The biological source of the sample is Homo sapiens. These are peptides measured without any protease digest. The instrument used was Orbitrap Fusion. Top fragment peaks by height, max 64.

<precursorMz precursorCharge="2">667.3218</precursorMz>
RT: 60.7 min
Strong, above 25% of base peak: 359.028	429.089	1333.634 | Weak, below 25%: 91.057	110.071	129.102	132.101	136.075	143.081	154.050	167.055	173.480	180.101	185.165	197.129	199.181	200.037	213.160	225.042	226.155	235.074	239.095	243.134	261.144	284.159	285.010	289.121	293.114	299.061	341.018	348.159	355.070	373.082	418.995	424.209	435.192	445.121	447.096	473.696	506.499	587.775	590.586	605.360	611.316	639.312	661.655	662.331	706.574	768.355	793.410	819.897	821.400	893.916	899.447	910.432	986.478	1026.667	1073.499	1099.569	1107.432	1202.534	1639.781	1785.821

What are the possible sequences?
SM(+15.99)LSPKSYYEL 99%

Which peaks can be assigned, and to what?
| m/z | ion |
|---|---|
| 132.10 | y1 |
| 136.08 | imm Y |
| 235.07 | b2 |
| 243.13 | y2-H2O |
| 261.14 | y2 |
| 284.16 | b3-CH4SO |
| 348.16 | b3 |
| 424.21 | y3 |
| 435.19 | b4 |
| 899.45 | y7 |
| 910.43 | b8 |
| 986.48 | y8 |
| 1073.50 | b9 |
| 1099.57 | y9 |
| 1202.53 | b10 |
| 1333.63 | prec |

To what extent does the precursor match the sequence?
By calculation the m/z is 667.3209, which means an error of +1.4 ppm.